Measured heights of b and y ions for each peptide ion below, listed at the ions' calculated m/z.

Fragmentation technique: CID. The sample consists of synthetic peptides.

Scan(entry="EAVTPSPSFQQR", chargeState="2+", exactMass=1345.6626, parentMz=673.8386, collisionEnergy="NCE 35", msms=[
    (201.09, 4, "b2"),
    (300.16, 5, "b3"),
    (303.18, 1, "y2"),
    (381.70, 5, "y6 2+"),
    (401.20, 17, "b4"),
    (425.21, 2, "y7 2+"),
    (431.24, 4, "y3"),
    (473.74, 48, "y8 2+"),
    (524.26, 53, "y9 2+"),
    (573.80, 6, "y10 2+"),
    (578.30, 2, "y4"),
    (585.29, 4, "b6"),
    (665.34, 12, "y5"),
    (762.39, 25, "y6"),
    (849.42, 5, "y7"),
    (916.44, 1, "b9"),
    (946.47, 100, "y8"),
    (1047.52, 18, "y9")
])

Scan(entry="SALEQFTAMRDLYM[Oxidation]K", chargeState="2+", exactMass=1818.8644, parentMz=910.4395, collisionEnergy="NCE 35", msms=[
    (457.21, 25, "y3"),
    (570.30, 38, "y4"),
    (710.34, 25, "y11 2+"),
    (777.38, 25, "b7"),
    (831.40, 25, "y13 2+"),
    (837.39, 12, "b14 2+"),
    (841.42, 25, "y6"),
    (866.92, 12, "y14 2+"),
    (972.46, 25, "y7"),
    (979.46, 12, "b9"),
    (1043.50, 38, "y8"),
    (1135.56, 25, "b10"),
    (1144.55, 50, "y9"),
    (1250.58, 100, "b11"),
    (1291.62, 38, "y10"),
    (1363.67, 75, "b12"),
    (1526.73, 75, "b13"),
    (1673.77, 12, "b14")
])

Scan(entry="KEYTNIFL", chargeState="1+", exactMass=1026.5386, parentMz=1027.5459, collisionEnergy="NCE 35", msms=[
    (421.21, 4, "b3"),
    (522.26, 5, "b4"),
    (607.34, 1, "y5"),
    (636.30, 7, "b5"),
    (749.38, 100, "b6"),
    (770.41, 3, "y6"),
    (896.45, 94, "b7"),
    (899.45, 2, "y7")
])

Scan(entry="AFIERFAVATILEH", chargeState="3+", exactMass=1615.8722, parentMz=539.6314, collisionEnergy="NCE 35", msms=[
    (156.08, 19, "y1"),
    (199.61, 17, "y3 2+"),
    (219.11, 22, "b2"),
    (256.15, 3, "y4 2+"),
    (285.12, 10, "y2"),
    (306.67, 5, "y5 2+"),
    (309.17, 2, "b5 2+"),
    (332.20, 8, "b3"),
    (342.19, 19, "y6 2+"),
    (382.71, 49, "b6 2+"),
    (391.72, 17, "y7 2+"),
    (398.20, 47, "y3"),
    (418.23, 66, "b7 2+"),
    (427.24, 56, "y8 2+"),
    (461.24, 19, "b4"),
    (467.76, 68, "b8 2+"),
    (500.78, 27, "y9 2+"),
    (503.28, 100, "b9 2+"),
    (511.29, 86, "y4"),
    (553.80, 14, "b10 2+"),
    (578.83, 7, "y10 2+"),
    (610.35, 32, "b11 2+"),
    (612.34, 53, "y5"),
    (617.34, 42, "b5"),
    (643.35, 31, "y11 2+"),
    (666.89, 27, "b12 2+"),
    (683.37, 63, "y6"),
    (699.89, 100, "y12 2+"),
    (731.41, 39, "b13 2+"),
    (764.41, 24, "b6"),
    (773.42, 8, "y13 2+"),
    (782.44, 25, "y7"),
    (835.45, 24, "b7"),
    (853.48, 5, "y8"),
    (934.51, 15, "b8"),
    (1005.55, 3, "b9"),
    (1106.60, 2, "b10")
])